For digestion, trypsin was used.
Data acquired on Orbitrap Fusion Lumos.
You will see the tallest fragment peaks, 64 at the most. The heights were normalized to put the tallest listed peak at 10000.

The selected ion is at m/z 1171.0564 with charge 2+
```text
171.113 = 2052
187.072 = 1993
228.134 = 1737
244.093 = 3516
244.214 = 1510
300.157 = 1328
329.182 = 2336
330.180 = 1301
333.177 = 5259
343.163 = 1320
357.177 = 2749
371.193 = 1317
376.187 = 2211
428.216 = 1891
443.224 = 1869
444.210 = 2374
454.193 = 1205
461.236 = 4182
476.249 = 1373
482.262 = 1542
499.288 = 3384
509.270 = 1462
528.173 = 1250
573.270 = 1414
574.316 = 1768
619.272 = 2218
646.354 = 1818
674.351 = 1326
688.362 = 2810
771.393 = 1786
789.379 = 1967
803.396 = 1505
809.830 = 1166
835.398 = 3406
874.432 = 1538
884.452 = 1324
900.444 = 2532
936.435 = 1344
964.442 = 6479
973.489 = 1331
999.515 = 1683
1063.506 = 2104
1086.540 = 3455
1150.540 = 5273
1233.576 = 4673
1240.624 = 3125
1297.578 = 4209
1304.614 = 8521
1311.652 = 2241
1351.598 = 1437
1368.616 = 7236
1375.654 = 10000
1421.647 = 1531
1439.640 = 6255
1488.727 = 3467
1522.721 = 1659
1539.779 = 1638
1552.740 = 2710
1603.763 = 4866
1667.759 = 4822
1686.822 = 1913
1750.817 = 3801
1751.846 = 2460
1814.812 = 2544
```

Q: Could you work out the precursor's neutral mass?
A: 2340.098 Da, which is the difference m/z − 1.00728 multiplied by 2.

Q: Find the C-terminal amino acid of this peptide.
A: K = lysine.

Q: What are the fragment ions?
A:
- y3, 333.177
- y4, 461.236
- y5, 574.316
- y6, 688.362
- y7, 835.398
- y8, 964.442
- y9, 1063.506
- y10, 1150.540
- y11, 1297.578
- y12, 1368.616
- y13, 1439.640
- y14, 1552.740
- y15, 1667.759
- y16, 1814.812
- b2, 171.113
- b3, 228.134
- b4, 357.177
- b7, 674.351
- b8, 789.379
- b10, 973.489
- y4-H2O, 443.224
- y4-NH3, 444.210
- y8-CH4SO, 900.444
- y9-CH4SO, 999.515
- y10-CH4SO, 1086.540
- y11-CH4SO, 1233.576
- y12-CH4SO, 1304.614
- y12-NH3, 1351.598
- y13-CH4SO, 1375.654
- y13-H2O, 1421.647
- y14-CH4SO, 1488.727
- y15-CH4SO, 1603.763
- b6-H2O, 509.270
- b9-H2O, 884.452
- a4, 329.182
- a7, 646.354
- int(GE), 187.072
- int(GEG), 244.093
- int(EGL), 300.157
- int(VGEG), 343.163
- int(DLAA), 371.193
- int(LFD), 376.187
- int(IQGE), 428.216

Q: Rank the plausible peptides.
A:
1. AVGEGLFDLAAM(+15.99)SVEM(+15.99)NIQGEK (confidence 99%)

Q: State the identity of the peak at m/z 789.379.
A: At m/z 789.379: b8, corresponding to the first 8 residues (AVGEGLFD), charge 1+.

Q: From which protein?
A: Filopodin, putative (EHI_167130, C4LYB3), residues 613 to 634.